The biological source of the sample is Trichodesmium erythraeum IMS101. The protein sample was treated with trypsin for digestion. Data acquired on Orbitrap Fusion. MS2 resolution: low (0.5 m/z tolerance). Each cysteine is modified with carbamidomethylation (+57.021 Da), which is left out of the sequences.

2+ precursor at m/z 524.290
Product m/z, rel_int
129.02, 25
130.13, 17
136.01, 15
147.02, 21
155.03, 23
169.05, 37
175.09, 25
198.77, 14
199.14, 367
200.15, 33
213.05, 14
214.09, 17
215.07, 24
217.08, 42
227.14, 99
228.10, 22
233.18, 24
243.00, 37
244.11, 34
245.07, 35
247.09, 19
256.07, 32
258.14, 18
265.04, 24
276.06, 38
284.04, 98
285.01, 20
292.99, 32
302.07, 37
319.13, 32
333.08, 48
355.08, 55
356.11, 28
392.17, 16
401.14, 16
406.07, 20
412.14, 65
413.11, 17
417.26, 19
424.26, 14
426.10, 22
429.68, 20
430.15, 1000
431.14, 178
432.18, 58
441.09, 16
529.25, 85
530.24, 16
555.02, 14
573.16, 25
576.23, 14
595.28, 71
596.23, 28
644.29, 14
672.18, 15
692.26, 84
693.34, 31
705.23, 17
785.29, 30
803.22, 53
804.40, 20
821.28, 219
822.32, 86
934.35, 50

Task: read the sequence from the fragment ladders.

The 2+ precursor ion, m/z 524.290, has neutral mass 1046.565 Da.

Beginning at water plus a proton (19.018), read the y ions from the C-terminus:
y1 147.02: +128.00 = K/Q
y2 276.06: +129.04 = E
y3 333.08: +57.02 = G
y4 430.15: +97.07 = P
y5 529.25: +99.10 = V
y6 692.26: +163.01 = Y
y7 821.28: +129.02 = E
y8 934.35: +113.07 = L/I
MH+ exceeds the last y ion by 113.22, corresponding to L/I

b-ion series, N-terminus onward, starting at 1.007 (a proton):
b2 227.14: +226.13 = possibly E + P, or L/I + L/I (order not shown)
b3 356.11: +128.97 = E

The matching sequence is IIEYVPGEK, which has a calculated mass of 1046.565 Da. The mass differences alone cannot distinguish L from I or K from Q.

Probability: 0.99
Peak identities:
- 147.02: y1+
- 276.06: y2+
- 333.08: y3+
- 430.15: y4+
- 529.25: y5+
- 265.04: y5++
- 692.26: y6+
- 821.28: y7+
- 934.35: y8+
- 227.14: b2+
- 356.11: b3+
- 129.02: y1-H2O+
- 412.14: y4-H2O+
- 803.22: y7-H2O+
- 199.14: a2+
- 136.01: Y immonium
- 431.14: y4+ 13C
- 530.24: y5+ 13C
- 693.34: y6+ 13C
- 804.40: y7-H2O+ 13C
- 822.32: y7+ 13C